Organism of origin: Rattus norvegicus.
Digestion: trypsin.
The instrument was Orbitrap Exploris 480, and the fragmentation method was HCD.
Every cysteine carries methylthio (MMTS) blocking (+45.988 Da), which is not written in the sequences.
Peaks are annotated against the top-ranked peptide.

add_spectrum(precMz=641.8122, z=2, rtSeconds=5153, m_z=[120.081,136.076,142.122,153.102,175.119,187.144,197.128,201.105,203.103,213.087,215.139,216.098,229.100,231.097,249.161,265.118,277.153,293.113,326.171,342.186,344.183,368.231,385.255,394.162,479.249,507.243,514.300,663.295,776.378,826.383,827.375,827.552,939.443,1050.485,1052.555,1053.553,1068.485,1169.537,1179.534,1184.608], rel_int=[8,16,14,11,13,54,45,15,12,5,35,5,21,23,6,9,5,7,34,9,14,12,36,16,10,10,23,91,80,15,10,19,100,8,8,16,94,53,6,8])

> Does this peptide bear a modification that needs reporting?
Nope.

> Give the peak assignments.
175.119  y1
385.255  y3
514.300  y4
663.295  y5
776.378  y6
939.443  y7
1068.485  y8
1169.537  y9
215.139  b2
344.183  b3
507.243  b4
368.231  y3-NH3
197.128  b2-H2O
326.171  b3-H2O
187.144  a2
479.249  a4
203.103  internal-TE-CO
213.087  internal-TE-H2O
231.097  internal-TE
249.161  internal-YL-CO
265.118  internal-EY-CO
277.153  internal-YL
293.113  internal-EY
394.162  internal-TEY
136.076  imm(Y)

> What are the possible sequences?
ITEYLCEPLR
Estimated confidence: confident
Alternatives: none in contention

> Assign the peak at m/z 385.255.
The identity of the m/z 385.255 peak is y3: the last 3 residues (PLR), charge 1+.

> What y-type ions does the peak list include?
y1, y3, y4, y5, y6, y7, y8 and y9.

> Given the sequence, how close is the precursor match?
The error is +0.1 ppm, given a calculated m/z of 641.8121.

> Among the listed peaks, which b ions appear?
b2, b3 and b4.